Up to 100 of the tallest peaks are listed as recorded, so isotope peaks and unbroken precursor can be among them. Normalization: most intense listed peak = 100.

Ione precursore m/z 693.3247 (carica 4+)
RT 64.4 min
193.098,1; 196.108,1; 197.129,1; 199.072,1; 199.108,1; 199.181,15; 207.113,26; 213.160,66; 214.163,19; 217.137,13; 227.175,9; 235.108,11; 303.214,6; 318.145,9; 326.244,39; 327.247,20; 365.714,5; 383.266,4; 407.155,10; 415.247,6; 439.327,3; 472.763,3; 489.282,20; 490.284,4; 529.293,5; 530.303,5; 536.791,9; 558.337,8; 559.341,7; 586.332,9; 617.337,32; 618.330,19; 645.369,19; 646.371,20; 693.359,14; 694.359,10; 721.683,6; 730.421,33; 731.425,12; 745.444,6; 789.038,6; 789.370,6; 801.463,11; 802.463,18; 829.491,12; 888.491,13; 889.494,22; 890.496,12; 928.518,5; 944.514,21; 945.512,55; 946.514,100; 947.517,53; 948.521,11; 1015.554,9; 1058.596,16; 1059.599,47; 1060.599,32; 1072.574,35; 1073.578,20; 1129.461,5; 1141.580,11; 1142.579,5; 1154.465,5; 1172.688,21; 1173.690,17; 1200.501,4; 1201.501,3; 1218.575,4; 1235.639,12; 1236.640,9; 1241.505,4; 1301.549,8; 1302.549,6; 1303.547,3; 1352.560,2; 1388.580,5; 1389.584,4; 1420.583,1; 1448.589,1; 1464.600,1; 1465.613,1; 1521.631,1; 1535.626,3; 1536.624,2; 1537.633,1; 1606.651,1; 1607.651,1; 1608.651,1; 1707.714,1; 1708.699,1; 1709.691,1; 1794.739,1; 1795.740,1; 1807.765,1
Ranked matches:
1. FSTASDMRFEDTFYGADVIQGERK | 90%
Modifications: none | Elemental formula: C121H180N32O41S | Calculated mass: 2769.2704 Da | Error: -0.3 ppm | Share of listed intensity explained: 27% | Source protein: Lysine-specific demethylase 4C (Kdm4c, Q8VCD7) | Stretches of unproven order: F1-S2, T3-T12, G21-E22, R23-K24
Peak labels: 1072.574 y10, 730.421 y6, 617.337 y5, 207.113 a2, 944.514 y8, 1073.578 y10 M+1, 489.282 y4, 1235.639 y11, 829.491 y7, 731.425 y6 M+1, 235.108 b2, 407.155 int(YGAD), 536.791 y10(2+), 1015.554 y9, 318.145 b3-18, 1236.640 y11 M+1, 303.214 y2, 415.247 y7(2+), 365.714 y6(2+), 1388.580 b12, 490.284 y4 M+1, 1389.584 b12 M+1, 472.763 y8(2+)
Likely also present: VIIIGSGVSGLAAAR, 2+, precursor 692.42. Ions: 213.160 b2, 326.244 b3, 439.327 b4, 558.337 y6, 645.369 y7, 801.463 y9, 888.491 y10, 945.512 y11, 1058.596 y12

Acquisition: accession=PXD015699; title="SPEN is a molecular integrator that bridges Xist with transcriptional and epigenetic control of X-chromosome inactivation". Taxonomy: Mus musculus. Digestion was done with trypsin. Instrument: Q Exactive HF-X, HCD.